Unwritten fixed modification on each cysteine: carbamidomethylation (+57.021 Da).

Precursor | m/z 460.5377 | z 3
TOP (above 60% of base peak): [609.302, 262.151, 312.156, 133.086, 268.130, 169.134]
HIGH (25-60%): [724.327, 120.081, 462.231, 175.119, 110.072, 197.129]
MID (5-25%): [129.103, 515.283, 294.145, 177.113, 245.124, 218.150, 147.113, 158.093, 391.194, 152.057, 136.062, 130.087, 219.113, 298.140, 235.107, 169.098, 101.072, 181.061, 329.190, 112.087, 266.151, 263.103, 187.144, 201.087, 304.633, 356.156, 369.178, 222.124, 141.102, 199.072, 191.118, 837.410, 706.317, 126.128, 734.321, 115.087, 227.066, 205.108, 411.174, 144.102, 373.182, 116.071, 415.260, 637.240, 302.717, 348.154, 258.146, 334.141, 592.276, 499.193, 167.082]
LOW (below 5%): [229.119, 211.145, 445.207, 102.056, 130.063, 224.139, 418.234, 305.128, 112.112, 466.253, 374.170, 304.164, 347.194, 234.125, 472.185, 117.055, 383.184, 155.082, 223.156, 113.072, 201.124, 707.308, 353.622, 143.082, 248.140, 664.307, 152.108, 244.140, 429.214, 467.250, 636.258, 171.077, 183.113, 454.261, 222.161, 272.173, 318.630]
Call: QDGS[Phospho]FHIPAEAK - fairly confident
Calculated mass: 1378.5918 Da
Explained intensity: 16%
Cleavages seen: 5 of 11
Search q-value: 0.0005
Protein: Large ribosomal subunit protein uL30 (rpl-7, Q7SBD5)
Peak annotations: 101.072 a1+ | 102.056 Imm-E | 110.072 Imm-H | 120.081 Imm-F | 129.103 y1-H2O+ | 130.087 y1-NH3+ | 147.113 y1+ | 201.124 y2-NH3+ | 218.150 y2+ | 227.066 b2-NH3+ | 258.146 y5++ | 347.194 y3+ | 418.234 y4+ | 515.283 y5+

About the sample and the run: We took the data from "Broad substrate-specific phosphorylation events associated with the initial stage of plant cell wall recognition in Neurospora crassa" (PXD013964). Sample origin: Neurospora crassa. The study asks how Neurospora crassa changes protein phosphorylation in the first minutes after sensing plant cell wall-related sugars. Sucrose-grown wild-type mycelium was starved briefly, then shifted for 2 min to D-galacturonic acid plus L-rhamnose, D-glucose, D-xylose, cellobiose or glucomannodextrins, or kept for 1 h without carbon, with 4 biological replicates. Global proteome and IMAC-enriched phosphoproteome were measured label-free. Conditions of this sample: strain: FGSC 2489; genotype: wild type; medium: Vogel's salts, pre-grown on 2% sucrose; treatment: D-xylose; dose: 2 mM; time: 2 minute; extract: IMAC phosphopeptide enrichment. Protease for the digest: trypsin. Mass spectrometer used: Q Exactive.